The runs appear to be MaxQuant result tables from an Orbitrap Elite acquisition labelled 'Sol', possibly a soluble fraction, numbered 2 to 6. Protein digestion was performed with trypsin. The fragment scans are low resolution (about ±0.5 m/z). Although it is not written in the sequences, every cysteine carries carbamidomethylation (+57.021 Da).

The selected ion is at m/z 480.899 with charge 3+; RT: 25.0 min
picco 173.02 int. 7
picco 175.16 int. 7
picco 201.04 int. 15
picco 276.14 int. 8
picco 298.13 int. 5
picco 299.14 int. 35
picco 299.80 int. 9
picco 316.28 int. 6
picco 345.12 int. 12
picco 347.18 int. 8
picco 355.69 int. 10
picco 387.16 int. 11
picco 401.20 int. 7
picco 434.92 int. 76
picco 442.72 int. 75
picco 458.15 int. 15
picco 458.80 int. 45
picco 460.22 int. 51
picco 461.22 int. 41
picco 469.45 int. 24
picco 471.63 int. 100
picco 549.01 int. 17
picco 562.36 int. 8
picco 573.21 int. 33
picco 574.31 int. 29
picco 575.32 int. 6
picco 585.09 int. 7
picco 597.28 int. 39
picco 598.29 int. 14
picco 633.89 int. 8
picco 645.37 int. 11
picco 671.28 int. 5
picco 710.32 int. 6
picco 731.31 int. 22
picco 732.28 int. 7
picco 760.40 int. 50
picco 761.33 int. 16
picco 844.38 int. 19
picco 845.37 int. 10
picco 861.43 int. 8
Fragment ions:
* 175.16 = y1 +R
* 345.12 = y3 +AV
* 173.02 = y3^2
* 460.22 = y4 +D
* 597.28 = y5 +H
* 299.14 = y5^2
* 710.32 = y6 +L
* 355.69 = y6^2
* 434.92 = y8^2 +SA
* 442.72 = y12^3
* 401.20 = b3 +DRE
* 201.04 = b3^2
* 458.15 = b4 +G
* 573.21 = b5 +D
* 731.31 = b7 +SA
* 844.38 = b8 +L
* 549.01 = b10^2 +HD
* 633.89 = b12^2 +AV
* 598.29 = y5 iso1
* 732.28 = b7 iso1
* 845.37 = b8 iso1
Best hit: DREGDSALHDAVR
Confidence: 0.99
Also possible: n/a
Mods: none; Calculated monoisotopic mass: 1439.6753 Da; Bonds covered: 9 of 12; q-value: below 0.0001; Neutral mass: 1439.675 Da